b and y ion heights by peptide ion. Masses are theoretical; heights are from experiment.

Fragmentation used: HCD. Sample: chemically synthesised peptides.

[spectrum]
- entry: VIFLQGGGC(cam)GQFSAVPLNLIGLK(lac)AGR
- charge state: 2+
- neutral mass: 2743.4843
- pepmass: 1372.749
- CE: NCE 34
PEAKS
175.119   169 [y1+],
213.160   270 [b2+],
232.140   77 [y2+],
303.178   103 [y3+],
360.228   233 [b3+],
473.312   54 [b4+],
503.294   131 [y4+],
673.399   388 [y6+],
786.483   131 [y7+],
1013.610   114 [y9+],
1223.747   999 [y11+],
1322.815   93 [y12+],
1393.853   83 [y13+],
1480.885   162 [y14+],
1627.953   90 [y15+]

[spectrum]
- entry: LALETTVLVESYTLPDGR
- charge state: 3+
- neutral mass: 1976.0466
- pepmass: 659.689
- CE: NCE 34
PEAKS
175.119   226 [y1+],
185.128   281 [b2+],
222.614   141 [y4++],
232.140   938 [y2+],
298.213   46 [b3+],
347.167   68 [y3+],
427.255   60 [b4+],
444.220   999 [y4+],
557.304   296 [y5+],
629.350   81 [b6+],
658.352   652 [y6+],
728.419   128 [b7+],
821.415   221 [y7+],
841.503   98 [b8+],
908.447   451 [y8+],
1037.490   251 [y9+],
1136.558   168 [y10+]

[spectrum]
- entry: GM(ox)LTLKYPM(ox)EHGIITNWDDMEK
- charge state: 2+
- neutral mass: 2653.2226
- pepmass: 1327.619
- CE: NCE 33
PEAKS
147.113   544 [y1+],
276.155   456 [y2+],
407.196   899 [y3+],
522.223   757 [y4+],
637.250   630 [y5+],
729.838   236 [y12++],
823.329   321 [y6+],
937.372   484 [y7+],
1038.420   774 [y8+],
1458.668   999 [y12+],
1587.711   286 [y13+]

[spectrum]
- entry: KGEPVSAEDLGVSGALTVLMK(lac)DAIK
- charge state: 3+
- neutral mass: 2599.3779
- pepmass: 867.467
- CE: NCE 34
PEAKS
147.113   521 [y1+],
186.124   119 [b2+],
260.197   116 [y2+],
315.166   291 [b3+],
331.234   225 [y3+],
412.219   166 [b4+],
446.261   397 [y4+],
511.287   164 [b5+],
542.269   370 [b11++],
591.804   144 [b12++],
646.377   346 [y5+],
699.349   139 [b15++],
777.417   824 [y6+],
798.399   173 [b8+],
890.502   999 [y7+],
913.426   335 [b9+],
989.570   564 [y8+],
1026.510   326 [b10+],
1083.532   979 [b11+],
1090.618   553 [y9+],
1095.090   177 [y21++],
1182.600   468 [b12+],
1203.702   184 [y10+],
1269.632   189 [b13+],
1331.760   162 [y12+],
1397.691   576 [b15+]

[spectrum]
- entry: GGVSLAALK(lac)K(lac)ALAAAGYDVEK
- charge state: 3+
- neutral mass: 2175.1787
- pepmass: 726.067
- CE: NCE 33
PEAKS
147.113   127 [y1+],
214.119   48 [b3+],
276.155   181 [y2+],
327.161   141 [y5++],
375.224   192 [y3+],
391.190   18 [y7++],
490.251   205 [y4+],
627.377   96 [b12++],
653.314   139 [y5+],
698.414   79 [b14++],
710.336   805 [y6+],
781.373   754 [y7+],
852.410   921 [y8+],
923.447   999 [y9+],
1036.531   469 [y10+],
1107.568   356 [y11+],
1307.684   208 [y12+]

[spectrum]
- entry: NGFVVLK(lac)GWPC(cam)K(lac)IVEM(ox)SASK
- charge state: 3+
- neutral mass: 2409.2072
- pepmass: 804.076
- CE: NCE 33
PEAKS
147.113   89 [y1+],
172.072   294 [b2+],
234.145   158 [y2+],
319.140   999 [b3+],
418.208   180 [b4+],
517.277   39 [b5+],
790.876   18 [y13++],
1148.589   19 [y19++]

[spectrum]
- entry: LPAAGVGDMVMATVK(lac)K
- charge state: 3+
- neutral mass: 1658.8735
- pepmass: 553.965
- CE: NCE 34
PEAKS
147.113   134 [y1+],
211.144   102 [b2+],
282.181   78 [b3+],
347.229   999 [y2+],
353.218   73 [b4+],
375.215   25 [y6++],
410.240   94 [b5+],
446.297   335 [y3+],
509.308   180 [b6+],
547.345   526 [y4+],
566.330   35 [b7+],
618.382   900 [y5+],
681.357   949 [b8+],
749.423   968 [y6+],
812.397   615 [b9+],
848.491   102 [y7+],
911.466   323 [b10+],
1042.506   36 [b11+]

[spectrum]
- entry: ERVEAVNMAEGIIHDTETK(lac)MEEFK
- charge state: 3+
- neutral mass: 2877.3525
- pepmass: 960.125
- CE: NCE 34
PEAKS
147.113   555 [y1+],
294.181   628 [y2+],
399.709   89 [b7++],
423.224   157 [y3+],
465.229   115 [b8++],
500.748   143 [b9++],
514.262   72 [b4+],
552.266   133 [y4+],
565.269   112 [b10++],
585.299   101 [b5+],
593.780   98 [b11++],
683.307   192 [y5+],
684.367   224 [b6+],
733.827   656 [y11++],
775.393   289 [b14++],
790.369   201 [y12++],
798.410   442 [b7+],
832.907   382 [b15++],
875.422   69 [y14++],
883.423   159 [y6+],
883.431   159 [b16++],
929.451   262 [b8+],
947.952   164 [b17++],
984.471   155 [y7+],
998.476   275 [b18++],
1000.488   288 [b9+],
1098.534   312 [b19++],
1113.513   137 [y8+],
1129.531   410 [b10+],
1164.054   238 [b20++],
1186.552   999 [b11+],
1214.561   474 [y9+],
1228.575   211 [b21++],
1293.097   161 [b22++],
1299.636   723 [b12+],
1329.588   680 [y10+],
1412.720   615 [b13+],
1466.647   726 [y11+],
1579.731   191 [y12+]